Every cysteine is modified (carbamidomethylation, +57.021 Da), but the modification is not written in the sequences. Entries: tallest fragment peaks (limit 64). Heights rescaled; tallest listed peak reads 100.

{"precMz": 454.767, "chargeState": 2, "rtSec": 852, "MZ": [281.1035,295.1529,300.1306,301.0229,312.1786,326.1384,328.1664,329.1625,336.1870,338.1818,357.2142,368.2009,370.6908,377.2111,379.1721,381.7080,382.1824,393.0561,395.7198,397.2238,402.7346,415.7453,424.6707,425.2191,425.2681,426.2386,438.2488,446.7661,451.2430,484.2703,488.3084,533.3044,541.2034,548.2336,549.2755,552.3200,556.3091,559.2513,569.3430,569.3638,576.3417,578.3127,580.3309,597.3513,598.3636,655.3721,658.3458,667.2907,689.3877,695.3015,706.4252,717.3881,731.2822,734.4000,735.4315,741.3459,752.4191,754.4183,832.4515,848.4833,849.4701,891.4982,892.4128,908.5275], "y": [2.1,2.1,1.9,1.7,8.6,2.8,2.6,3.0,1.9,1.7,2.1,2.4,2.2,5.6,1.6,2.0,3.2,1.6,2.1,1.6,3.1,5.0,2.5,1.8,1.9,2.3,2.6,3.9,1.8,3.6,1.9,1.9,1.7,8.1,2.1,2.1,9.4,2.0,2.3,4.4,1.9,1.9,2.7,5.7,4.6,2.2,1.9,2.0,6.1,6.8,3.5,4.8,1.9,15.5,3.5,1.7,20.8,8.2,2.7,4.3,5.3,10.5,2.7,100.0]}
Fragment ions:
ion	m/z
y2+	312.1786
y3+	425.2681
y4+	556.3091
y5+	655.3721
y6+	752.4191
b4+	484.2703
b5+	597.3513
b6+	734.4000
y2-NH3+	295.1529
y6-NH3++	368.2009
b5-NH3+	580.3309
b6-NH3+	717.3881
a5+	569.3638
precursor+	908.5275
int. PVMLH	578.3127
Candidates, best first: {"RPVMLHR": 0.99}
PTMs: none
Molecular formula: C39H69N15O8S
Matched intensity: 55%
Bonds covered: 6 of 6
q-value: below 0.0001
Source protein: Threonine--tRNA ligase (thrS, B8GZS7)
Protein positions: 512-518
Protein's organism: Caulobacter vibrioides

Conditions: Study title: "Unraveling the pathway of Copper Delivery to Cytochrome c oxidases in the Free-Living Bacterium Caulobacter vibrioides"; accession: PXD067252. The sample originates from Caulobacter vibrioides NA1000. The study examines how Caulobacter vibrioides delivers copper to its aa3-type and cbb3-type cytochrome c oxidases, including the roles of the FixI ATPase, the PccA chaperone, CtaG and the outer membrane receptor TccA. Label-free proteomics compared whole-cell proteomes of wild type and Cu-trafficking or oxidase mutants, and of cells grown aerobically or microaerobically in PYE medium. The sample: strain: NA1000; material: whole cells. Protein cleavage by trypsin. The peptides were measured on timsTOF Pro.